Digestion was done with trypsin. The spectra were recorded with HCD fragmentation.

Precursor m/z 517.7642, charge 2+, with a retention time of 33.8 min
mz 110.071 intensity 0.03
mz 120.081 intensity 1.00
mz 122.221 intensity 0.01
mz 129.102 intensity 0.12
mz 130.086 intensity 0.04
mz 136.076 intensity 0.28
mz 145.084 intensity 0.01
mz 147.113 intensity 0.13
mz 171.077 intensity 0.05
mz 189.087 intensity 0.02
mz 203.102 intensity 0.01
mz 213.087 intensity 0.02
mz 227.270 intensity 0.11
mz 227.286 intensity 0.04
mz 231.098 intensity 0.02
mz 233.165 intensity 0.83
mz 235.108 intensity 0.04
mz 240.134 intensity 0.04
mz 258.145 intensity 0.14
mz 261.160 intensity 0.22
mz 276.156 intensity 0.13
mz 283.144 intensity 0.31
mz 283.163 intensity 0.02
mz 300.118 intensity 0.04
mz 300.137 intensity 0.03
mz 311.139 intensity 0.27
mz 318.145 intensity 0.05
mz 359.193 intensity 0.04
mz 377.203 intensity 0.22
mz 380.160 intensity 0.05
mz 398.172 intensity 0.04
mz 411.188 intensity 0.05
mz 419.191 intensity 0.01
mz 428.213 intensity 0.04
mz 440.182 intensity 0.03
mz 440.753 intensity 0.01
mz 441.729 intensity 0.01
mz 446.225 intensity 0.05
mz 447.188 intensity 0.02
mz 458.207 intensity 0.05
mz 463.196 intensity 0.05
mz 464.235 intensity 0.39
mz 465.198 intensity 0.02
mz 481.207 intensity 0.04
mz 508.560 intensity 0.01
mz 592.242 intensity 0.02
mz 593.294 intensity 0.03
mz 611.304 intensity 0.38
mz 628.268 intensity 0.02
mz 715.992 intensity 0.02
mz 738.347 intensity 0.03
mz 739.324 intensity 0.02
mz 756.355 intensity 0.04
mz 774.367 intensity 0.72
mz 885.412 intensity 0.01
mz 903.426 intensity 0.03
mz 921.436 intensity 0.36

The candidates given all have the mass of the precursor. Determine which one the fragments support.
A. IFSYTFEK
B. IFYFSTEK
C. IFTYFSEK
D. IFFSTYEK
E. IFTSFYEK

The answer is IFYFSTEK, option B. Matches (b and y ions) = 5 for A, 8 for B, 5 for C, 5 for D and 5 for E.

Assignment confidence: 0.99
Annotation: 120.081: Imm-F, 233.165: a2, 774.367: y6, 464.235: y4, 611.304: y5, 921.436: y7, 283.144: internal FY-CO, 136.076: Imm-Y, 311.139: internal FY, 377.203: y3, 261.160: b2, 258.145: y2-H2O, 276.156: y2, 147.113: y1, 129.102: y1-H2O, 446.225: y4-H2O, 171.077: internal ST-H2O, 458.207: internal FYF, 380.160: internal YFS-H2O, 398.172: internal YFS, 756.355: y6-H2O, 130.086: y1-NH3, 359.193: y3-H2O, 235.108: internal FS, 903.426: y7-H2O, 593.294: y5-H2O, 231.098: internal TE, 465.198: internal FSTE, 213.087: internal TE-H2O, 189.087: internal ST, 203.102: internal TE-CO